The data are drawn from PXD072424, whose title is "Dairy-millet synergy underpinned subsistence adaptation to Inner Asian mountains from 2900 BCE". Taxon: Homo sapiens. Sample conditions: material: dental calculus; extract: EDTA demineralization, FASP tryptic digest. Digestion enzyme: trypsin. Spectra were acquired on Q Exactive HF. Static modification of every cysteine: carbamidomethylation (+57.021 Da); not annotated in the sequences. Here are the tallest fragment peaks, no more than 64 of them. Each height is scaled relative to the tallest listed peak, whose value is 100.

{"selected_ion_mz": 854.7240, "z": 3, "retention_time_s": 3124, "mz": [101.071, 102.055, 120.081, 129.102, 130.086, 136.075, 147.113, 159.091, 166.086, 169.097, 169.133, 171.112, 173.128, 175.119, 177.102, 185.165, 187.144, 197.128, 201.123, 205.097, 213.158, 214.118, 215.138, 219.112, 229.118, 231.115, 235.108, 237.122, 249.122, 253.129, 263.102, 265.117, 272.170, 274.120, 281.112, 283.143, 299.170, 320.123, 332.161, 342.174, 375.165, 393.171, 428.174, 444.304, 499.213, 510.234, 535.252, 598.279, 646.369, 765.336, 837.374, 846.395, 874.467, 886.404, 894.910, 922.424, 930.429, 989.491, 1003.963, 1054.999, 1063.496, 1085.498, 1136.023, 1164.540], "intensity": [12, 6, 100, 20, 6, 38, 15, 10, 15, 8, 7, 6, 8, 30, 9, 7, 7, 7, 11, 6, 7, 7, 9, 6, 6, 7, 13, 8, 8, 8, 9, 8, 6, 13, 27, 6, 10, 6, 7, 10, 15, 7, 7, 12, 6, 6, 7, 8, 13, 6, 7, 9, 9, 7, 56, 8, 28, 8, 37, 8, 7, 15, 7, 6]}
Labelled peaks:
m/z 175.119: y1 +R
m/z 444.304: y3 +IR
m/z 646.369: y5 +SD
m/z 874.467: y7 +LD
m/z 989.491: y8 +N(+0.98)
m/z 846.395: y14++
m/z 894.910: y15++ +P
m/z 930.429: y16++ +A
m/z 1003.963: y17++ +F
m/z 1085.498: y18++ +Y
m/z 1136.023: y19++ +T
m/z 393.171: b4
m/z 837.374: y14-H2O++
m/z 886.404: y15-NH3++
m/z 274.120: b3-H2O
m/z 375.165: b4-H2O
m/z 169.097: int(AP)
m/z 201.123: int(N(+0.98)L-CO)
m/z 219.112: int(FA)
m/z 229.118: int(N(+0.98)L)
m/z 231.115: int(FT-H2O)
m/z 235.108: int(SF)
m/z 237.122: int(TY-CO)
m/z 249.122: int(FT)
m/z 265.117: int(TY)
m/z 428.174: int(PSNE)
m/z 499.213: int(PSNEA)
m/z 102.055: imm. E
m/z 120.081: imm. F
m/z 136.075: imm. Y
m/z 159.091: imm. W
Proposed peptides: {"GSFTYFAPSNEAWDN(+0.98)LDSDIRR": "favoured, 80%", "GSFTYFAPSN(+0.98)EAWDNLDSDIRR": "outside chance, 15%"}
Precursor neutral mass: 2561.150 Da